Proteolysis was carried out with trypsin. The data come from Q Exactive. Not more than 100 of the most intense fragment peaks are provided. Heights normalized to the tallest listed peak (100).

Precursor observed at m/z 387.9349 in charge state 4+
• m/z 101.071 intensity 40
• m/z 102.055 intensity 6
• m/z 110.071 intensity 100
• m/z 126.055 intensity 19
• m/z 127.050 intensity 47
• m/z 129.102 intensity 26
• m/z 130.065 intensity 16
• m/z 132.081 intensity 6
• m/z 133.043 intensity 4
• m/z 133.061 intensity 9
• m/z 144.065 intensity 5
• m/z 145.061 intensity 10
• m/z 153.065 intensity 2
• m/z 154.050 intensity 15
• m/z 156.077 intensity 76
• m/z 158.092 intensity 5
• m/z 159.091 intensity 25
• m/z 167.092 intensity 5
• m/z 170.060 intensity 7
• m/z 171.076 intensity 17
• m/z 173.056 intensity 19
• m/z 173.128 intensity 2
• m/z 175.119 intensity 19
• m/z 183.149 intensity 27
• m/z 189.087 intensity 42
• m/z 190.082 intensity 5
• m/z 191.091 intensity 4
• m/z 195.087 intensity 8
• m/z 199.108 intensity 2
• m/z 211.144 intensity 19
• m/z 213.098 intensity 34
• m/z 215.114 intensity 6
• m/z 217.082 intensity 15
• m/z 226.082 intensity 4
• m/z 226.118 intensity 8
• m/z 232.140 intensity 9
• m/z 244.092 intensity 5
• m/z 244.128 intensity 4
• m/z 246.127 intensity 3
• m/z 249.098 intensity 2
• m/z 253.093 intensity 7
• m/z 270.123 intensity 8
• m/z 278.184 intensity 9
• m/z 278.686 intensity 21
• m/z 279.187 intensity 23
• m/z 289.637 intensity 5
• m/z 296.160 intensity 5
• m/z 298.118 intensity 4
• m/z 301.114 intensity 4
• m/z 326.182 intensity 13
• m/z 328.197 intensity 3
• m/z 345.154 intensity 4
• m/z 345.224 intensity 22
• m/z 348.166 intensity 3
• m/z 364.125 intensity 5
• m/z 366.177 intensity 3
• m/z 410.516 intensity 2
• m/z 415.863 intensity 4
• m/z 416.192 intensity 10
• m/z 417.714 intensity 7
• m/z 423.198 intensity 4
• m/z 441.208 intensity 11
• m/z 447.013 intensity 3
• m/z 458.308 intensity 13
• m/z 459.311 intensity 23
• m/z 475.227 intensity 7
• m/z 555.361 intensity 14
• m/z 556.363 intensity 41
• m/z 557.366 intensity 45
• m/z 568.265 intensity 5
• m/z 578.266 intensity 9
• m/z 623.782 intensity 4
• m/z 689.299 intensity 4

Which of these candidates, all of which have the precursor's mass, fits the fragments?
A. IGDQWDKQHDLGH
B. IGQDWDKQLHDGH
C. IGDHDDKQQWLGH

Answer: A
A count of matched b and y ions gives 9 for A, 7 for B and 4 for C.

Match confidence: 99%
Labelled peaks: immonium Q 101.071, immonium H 110.071, y1 156.077, immonium W 159.091, y2-H2O 195.087, y2 213.098, y5^2+ 289.637, internal GDQ 301.114, y3 326.182, y6-NH3^2+ 345.154, internal HDL 366.177, y7^2+ 417.714, y4-H2O 423.198, y4 441.208, y8^2+ 475.227, y9^2+ 568.265, y5 578.266, y10-NH3^2+ 623.782, y6-NH3 689.299